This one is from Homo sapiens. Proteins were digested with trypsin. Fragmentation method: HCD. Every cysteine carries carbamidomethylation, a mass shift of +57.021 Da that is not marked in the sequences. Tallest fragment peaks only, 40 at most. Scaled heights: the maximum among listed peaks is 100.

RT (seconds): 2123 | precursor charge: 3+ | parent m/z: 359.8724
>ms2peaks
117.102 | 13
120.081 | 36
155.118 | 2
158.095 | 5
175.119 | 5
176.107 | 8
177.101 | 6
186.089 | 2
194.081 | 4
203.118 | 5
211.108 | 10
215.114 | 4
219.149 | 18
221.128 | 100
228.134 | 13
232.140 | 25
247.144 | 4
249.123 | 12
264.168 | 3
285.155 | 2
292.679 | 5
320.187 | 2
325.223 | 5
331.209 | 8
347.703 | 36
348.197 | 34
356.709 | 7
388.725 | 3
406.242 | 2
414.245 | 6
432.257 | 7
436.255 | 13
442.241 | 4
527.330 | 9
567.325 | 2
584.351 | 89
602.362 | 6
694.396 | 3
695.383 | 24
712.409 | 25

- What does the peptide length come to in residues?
  The peptide has 10 residues.

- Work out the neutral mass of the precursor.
  Take the m/z, subtract 1.00728, multiply what remains by 3, and you get 1076.595 Da.

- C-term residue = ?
  R (arginine).

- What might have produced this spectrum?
  TFVQGLTVGR, secure

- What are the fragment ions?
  [(221.128, "a(2)"), (584.351, "y(6)-H2O"), (120.081, "Imm-F"), (712.409, "y(7)-H2O"), (232.140, "y(2)"), (219.149, "internal-FV-CO"), (228.134, "internal-VQ"), (249.123, "b(2)"), (527.330, "y(5)-H2O"), (331.209, "y(3)"), (432.257, "y(4)"), (356.709, "y(7)-H2O 2+"), (414.245, "y(4)-H2O"), (602.362, "y(6)"), (175.119, "y(1)"), (158.095, "y(1)-NH3"), (292.679, "y(6)-H2O 2+"), (247.144, "internal-FV"), (215.114, "y(2)-NH3"), (264.168, "y(5)-H2O 2+"), (406.242, "y(8)-H2O 2+"), (186.089, "internal-QG"), (285.155, "internal-VQG")]

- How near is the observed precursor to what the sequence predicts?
  Error in ppm: -2.3 (calculated m/z 359.8732).

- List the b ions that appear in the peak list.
  b2.